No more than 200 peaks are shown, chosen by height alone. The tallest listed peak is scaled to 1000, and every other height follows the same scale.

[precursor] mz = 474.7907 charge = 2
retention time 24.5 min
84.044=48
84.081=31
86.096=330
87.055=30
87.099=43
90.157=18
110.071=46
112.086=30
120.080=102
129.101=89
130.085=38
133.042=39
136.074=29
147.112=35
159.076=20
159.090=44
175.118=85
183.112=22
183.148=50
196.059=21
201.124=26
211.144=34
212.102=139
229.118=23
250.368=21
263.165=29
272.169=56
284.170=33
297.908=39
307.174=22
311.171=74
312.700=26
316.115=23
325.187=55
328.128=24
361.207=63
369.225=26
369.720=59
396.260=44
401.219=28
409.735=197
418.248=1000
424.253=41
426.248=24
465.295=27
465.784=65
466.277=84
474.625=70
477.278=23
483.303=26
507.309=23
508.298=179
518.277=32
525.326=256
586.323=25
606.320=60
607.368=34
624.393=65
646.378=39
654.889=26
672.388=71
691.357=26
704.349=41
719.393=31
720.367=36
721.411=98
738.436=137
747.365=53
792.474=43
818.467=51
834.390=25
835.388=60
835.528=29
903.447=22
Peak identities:
  175.118 y1
  272.169 y2
  525.326 y4
  263.165 y4²⁺
  624.393 y5
  312.700 y5²⁺
  738.436 y6
  369.720 y6²⁺
  418.248 y7²⁺
  211.144 b2
  325.187 b3
  424.253 b4
  508.298 y4-NH3
  607.368 y5-NH3
  721.411 y6-NH3
  361.207 y6-NH3²⁺
  818.467 y7-NH3
  409.735 y7-NH3²⁺
  307.174 b3-H2O
  183.148 a2
  396.260 a4
  465.784 precursor-H2O²⁺
  466.277 precursor-NH3²⁺
  212.102 PN internal
  311.171 PNV internal
  86.096 immonium L/I
  87.055 immonium N
  112.086 immonium R-NH3
  87.099 immonium L/I+i
Candidate peptides:
1. LPNVPRPR	very high, 99%
Molecular formula: C42H73N15O10
Backbone bonds with an ion: 6 of 7
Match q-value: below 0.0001
Species: Toxoplasma gondii
Residues whose order the peaks leave open: P5-R6

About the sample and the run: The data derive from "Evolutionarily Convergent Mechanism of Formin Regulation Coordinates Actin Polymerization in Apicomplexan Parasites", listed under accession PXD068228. The material is from Toxoplasma gondii ME49. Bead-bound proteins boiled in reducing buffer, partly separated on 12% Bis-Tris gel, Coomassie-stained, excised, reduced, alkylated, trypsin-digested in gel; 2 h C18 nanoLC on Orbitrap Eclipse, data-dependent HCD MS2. Recorded for this sample: strain: ME49; extract: in-gel tryptic digest. The protein sample was treated with trypsin for digestion. Instrument: Orbitrap Eclipse.